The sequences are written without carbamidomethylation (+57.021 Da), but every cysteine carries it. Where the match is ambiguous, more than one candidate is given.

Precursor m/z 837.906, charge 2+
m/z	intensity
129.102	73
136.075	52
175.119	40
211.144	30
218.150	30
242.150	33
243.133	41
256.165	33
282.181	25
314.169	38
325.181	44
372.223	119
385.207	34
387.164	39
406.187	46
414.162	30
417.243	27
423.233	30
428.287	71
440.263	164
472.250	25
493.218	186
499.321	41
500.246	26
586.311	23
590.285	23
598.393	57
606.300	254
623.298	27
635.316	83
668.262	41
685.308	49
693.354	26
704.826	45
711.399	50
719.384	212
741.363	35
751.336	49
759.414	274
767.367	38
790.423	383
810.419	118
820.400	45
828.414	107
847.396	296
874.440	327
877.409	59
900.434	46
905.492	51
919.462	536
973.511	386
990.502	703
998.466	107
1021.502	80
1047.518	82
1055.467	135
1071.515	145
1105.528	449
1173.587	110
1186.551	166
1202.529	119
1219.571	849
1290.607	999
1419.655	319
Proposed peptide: AALEANDAEAILSACR - near certain
Modified residues: only the fixed ones; Monoisotopic mass: 1673.8043 Da; Explained intensity: 56%; Cleavages seen: 12 of 15; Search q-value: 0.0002; Precursor neutral mass: 1673.797 Da; Residues the ladder does not order: A1-L3, A14-C15
What each peak is:
- y_12, 1290.607
- y_11, 1219.571
- y_9, 990.502
- y_8, 919.462
- y_10, 1105.528
- y_7, 790.423
- y_13, 1419.655
- y_5, 606.300
- y_6, 719.384
- y_4, 493.218
- b_7, 685.308
- y_3, 406.187
- internal-LE, 243.133
- y_1, 175.119
- internal-ALE, 314.169
- b_4, 385.207
- b_3, 256.165

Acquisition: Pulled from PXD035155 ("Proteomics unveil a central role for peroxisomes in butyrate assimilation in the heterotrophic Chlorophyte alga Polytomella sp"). The material is from Polytomella sp. SAG 198.80. Conditions of this sample: strain: SAG 198.80; material: cells; medium: HBP medium with butyrate (1 gC/L); time: exponential growth phase. Cleaved with trypsin. Data acquired on Q Exactive HF.